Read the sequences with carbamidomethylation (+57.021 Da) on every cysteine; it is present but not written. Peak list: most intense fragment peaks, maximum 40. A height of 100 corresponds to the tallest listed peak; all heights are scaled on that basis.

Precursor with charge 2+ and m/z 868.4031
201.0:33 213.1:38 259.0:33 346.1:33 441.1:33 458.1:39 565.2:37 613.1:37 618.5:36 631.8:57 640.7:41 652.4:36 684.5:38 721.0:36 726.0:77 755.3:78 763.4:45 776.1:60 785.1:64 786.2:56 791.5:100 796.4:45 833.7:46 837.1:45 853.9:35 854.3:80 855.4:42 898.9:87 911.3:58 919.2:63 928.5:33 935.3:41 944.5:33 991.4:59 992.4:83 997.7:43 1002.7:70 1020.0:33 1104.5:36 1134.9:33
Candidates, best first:
  NTCANAIHQFFQER, 90%
Formula: C74H110N24O23S
Calculated monoisotopic mass: 1734.7896 Da
Matched intensity: 15%
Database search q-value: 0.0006
Species: Trichodesmium erythraeum
Precursor neutral mass: 1734.792 Da
Fragment matches: y6 (854.3), y5 (726.0), y7 (991.4), y6 M+1 (855.4), y8 (1104.5)

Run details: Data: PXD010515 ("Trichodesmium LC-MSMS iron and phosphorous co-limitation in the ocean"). Taxonomy: Trichodesmium erythraeum IMS101. Sample details: strain: IMS101. Digestion enzyme: trypsin. Tandem mass spectra were obtained on Orbitrap Fusion. Fragment masses are of low resolution, good to about 0.5 m/z.